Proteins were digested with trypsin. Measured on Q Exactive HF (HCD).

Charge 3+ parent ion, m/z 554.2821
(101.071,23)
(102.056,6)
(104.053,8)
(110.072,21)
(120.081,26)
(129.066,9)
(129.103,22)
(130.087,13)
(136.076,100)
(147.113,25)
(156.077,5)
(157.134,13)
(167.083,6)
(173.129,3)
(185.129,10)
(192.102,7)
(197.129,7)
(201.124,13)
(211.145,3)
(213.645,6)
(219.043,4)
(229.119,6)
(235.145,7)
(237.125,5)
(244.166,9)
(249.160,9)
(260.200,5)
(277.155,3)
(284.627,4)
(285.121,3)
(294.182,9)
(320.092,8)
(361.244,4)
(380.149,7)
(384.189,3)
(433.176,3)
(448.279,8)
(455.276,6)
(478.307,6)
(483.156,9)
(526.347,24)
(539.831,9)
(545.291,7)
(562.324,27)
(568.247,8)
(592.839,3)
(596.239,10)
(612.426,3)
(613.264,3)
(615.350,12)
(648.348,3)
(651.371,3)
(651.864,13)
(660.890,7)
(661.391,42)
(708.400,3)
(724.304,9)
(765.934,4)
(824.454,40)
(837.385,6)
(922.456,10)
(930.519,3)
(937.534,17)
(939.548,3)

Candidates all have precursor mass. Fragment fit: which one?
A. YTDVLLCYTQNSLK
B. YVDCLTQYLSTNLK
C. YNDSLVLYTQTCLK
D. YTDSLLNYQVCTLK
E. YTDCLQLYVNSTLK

The answer is E.

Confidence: 0.99
Ions assigned: y1 at 147.11 | y2 at 260.20 | y3 at 361.24 | y4 at 448.28 | y5 at 562.32 | y6 at 661.39 | y7 at 824.45 | y8 at 937.53 | b3 at 380.15 | b4 at 483.16 | b5 at 596.24 | b6 at 724.30 | b7 at 837.39 | y1-H2O at 129.10 | y1-NH3 at 130.09 | y5-NH3 at 545.29 | a2 at 237.13 | a5 at 568.25 | internal-DC at 219.04 | internal-LY-CO at 249.16 | internal-LY at 277.16 | internal-TDC at 320.09 | internal-TDCL at 433.18 | imm Q at 101.07 | imm Y at 136.08